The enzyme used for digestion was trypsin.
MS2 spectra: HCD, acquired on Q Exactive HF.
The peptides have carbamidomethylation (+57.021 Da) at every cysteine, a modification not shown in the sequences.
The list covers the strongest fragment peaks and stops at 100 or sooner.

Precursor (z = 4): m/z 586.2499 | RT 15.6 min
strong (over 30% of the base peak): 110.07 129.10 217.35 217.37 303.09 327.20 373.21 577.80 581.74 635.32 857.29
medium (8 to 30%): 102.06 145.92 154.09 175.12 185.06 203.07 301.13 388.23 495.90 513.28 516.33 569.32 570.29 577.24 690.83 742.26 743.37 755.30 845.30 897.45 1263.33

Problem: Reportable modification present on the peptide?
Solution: No, there is none to report.

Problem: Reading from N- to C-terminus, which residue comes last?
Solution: Arginine, symbol R.

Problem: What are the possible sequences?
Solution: DDSHSAEDSEDEKEDHKNVR
Certainty: secure

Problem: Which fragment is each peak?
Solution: immonium E at 102.06, immonium H at 110.07, y1 at 175.12, a2 at 203.07, y5++ at 327.20, y3 at 388.23, y12+++ at 495.90, y8++ at 513.28, y4 at 516.33, y9++ at 577.80, p-H2O++++ at 581.74, y10++ at 635.32, y11-H2O++ at 690.83, b7 at 742.26, b15++ at 845.30, b8 at 857.29, y7 at 897.45

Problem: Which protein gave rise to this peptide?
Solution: Nuclear ubiquitous casein and cyclin-dependent kinase substrate 1 (NUCKS1, Q9H1E3), residues 71 to 90.

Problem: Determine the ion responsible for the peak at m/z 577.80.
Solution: mz=577.80; ion=y9++; description=the last 9 residues (EKEDHKNVR), charge 2+